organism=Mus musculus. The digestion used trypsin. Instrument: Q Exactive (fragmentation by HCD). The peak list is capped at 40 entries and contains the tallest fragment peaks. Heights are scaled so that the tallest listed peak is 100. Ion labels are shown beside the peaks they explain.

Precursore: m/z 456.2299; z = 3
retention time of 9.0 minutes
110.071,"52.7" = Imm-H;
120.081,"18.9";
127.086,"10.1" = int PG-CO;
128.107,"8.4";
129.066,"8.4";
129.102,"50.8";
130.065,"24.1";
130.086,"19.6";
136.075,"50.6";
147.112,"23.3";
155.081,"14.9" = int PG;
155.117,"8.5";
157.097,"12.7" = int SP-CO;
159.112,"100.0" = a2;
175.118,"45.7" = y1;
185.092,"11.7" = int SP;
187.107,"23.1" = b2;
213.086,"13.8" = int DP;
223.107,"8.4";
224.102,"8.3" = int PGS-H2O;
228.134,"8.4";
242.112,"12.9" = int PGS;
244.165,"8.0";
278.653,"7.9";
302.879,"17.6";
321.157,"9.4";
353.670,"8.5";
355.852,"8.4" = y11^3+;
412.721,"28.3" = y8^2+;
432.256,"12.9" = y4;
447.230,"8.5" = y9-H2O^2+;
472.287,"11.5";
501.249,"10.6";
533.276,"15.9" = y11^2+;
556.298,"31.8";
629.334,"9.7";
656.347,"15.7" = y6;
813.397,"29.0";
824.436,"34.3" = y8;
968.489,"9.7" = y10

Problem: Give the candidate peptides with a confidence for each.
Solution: SVDPGSPASHSGLR [0.99]